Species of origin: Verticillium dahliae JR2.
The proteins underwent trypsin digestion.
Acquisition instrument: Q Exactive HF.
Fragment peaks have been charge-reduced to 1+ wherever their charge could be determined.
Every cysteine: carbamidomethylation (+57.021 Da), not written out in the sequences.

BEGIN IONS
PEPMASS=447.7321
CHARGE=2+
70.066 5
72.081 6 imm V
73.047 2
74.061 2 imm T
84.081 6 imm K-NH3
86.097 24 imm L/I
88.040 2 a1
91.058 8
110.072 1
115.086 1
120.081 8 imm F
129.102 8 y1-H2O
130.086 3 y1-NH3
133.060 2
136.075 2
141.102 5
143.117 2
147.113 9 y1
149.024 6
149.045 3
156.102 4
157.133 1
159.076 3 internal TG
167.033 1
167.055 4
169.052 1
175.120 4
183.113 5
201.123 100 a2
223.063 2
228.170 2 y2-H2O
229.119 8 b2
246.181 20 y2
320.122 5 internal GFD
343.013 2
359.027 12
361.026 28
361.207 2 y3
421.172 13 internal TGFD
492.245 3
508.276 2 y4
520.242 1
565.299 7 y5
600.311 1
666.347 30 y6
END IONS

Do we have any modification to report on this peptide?
Modifications to report: none.

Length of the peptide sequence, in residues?
It has 8 residues.

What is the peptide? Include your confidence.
{"DITGFDVK": "99%"}

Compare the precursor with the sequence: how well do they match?
Against the calculated m/z of 447.7320, the error is +0.2 ppm.

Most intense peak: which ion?
m/z 201.123 represents a2, namely the first 2 residues (DI), charge 1+, minus CO.

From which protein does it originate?
Phosphoacetylglucosamine mutase (BJF96_g8476, A0AA45AIW7), residues 230 to 237.

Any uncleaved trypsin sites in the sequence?
None.